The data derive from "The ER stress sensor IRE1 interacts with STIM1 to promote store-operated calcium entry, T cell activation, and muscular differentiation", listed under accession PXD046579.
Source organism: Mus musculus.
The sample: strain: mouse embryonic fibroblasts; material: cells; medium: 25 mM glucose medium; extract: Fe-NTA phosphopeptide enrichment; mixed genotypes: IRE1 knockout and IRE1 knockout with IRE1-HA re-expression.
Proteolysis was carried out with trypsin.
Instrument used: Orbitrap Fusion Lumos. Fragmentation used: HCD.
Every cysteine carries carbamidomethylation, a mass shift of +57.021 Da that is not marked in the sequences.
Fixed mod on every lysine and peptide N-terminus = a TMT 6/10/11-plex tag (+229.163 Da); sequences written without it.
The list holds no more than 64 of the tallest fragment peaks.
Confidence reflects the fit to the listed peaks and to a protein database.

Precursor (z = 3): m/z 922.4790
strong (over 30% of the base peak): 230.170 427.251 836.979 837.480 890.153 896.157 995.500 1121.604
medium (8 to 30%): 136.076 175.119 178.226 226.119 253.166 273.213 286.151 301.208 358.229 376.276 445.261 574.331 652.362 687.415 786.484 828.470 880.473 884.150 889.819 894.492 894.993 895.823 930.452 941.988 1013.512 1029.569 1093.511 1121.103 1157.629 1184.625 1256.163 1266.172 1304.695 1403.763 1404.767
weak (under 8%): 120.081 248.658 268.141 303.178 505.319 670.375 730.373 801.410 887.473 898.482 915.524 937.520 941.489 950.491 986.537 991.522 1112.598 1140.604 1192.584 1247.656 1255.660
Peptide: AGS[+79.9663]PQLDDIRVFQNEVLGTLQR (confident, 99%)
PTMs: phosphorylation on S3
Chemical formula: C114[13C]4H195N33[15N]O40P
Intensity explained: 63%
Bond coverage: 15 of 21
From protein: Translation initiation factor eIF2B subunit epsilon (Eif2b5, Q8CHW4)
Residues: 538-559
Measured neutral mass: 2764.415 Da
Ions assigned:
mz,ion
175.119,y1 +R
303.178,y2 +Q
574.331,y5 +GTL
687.415,y6 +L
786.484,y7 +V
915.524,y8 +E
1029.569,y9 +N
1157.629,y10 +Q
1304.695,y11 +F
1403.763,y12 +V
836.979,y14^2+ +IR
894.492,y15^2+ +D
1121.103,y19^2+
301.208,b1 +A
358.229,b2 +G
286.151,y2-NH3
1140.604,y10-NH3
828.470,y14-NH3^2+
1112.598,y19-NH3^2+
427.251,b3-H3PO4
652.362,b5-H3PO4
880.473,b7-H3PO4
995.500,b8-H3PO4
941.489,b15-H3PO4^2+
273.213,a1
889.819,precursor-H3PO4^3+
226.119,internal PQ
120.081,imm(F)
230.170,cleaved tag
837.480,y14^2+ isotope
894.993,y15^2+ isotope
941.988,b15-H3PO4^2+ isotope
1121.604,y19^2+ isotope
1404.767,y12 isotope
Likely co-fragmented peptide: WGEAGAEYVVESTGVFTTM[+15.9949]EK, 3+, precursor 922.46. Ions: y1 376.276, y2 505.319, b5 730.373, b6 801.410, b7 930.452, b8 1093.511, b9 1192.584